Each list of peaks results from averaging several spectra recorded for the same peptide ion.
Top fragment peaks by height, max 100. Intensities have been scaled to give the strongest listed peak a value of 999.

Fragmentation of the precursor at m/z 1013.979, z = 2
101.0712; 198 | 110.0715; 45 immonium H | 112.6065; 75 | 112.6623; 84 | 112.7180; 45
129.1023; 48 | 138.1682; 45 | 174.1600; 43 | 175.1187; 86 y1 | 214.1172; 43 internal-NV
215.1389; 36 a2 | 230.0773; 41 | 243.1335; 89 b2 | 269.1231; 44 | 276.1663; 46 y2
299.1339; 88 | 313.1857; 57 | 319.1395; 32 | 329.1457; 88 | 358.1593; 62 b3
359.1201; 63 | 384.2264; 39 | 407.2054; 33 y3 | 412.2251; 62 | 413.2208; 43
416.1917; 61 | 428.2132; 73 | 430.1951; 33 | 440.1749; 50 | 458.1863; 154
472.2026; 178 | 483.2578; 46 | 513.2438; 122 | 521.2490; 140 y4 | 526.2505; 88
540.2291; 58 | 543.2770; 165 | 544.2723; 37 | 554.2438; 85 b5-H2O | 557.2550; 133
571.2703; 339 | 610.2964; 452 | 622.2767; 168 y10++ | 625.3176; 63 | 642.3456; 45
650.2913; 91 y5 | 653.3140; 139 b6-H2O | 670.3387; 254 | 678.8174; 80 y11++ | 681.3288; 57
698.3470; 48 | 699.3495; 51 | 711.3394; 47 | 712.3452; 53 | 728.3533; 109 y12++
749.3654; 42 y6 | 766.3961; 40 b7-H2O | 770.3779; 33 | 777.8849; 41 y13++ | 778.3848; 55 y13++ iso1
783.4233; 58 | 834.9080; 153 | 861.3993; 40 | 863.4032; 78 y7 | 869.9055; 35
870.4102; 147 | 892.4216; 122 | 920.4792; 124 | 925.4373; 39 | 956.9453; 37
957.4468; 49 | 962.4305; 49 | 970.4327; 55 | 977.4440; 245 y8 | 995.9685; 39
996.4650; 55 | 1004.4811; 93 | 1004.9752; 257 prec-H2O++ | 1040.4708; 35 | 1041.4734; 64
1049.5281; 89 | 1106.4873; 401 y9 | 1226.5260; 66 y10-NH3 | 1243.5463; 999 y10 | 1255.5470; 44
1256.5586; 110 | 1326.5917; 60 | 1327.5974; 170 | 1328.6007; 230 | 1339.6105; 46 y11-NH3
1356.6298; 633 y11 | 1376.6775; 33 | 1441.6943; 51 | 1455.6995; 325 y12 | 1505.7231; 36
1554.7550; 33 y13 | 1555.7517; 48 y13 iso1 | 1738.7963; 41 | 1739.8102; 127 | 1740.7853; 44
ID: IEDN(+0.98)VVIHENNVENMTR, 0.99
Formula: C83H135N25O32S
Calculated mass: 2025.9426 Da
Matched intensity: 43%
Organism: Escherichia coli
Residues whose order the peaks leave open: I1-E2

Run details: Biological source: Escherichia coli. The fragmentation method was HCD.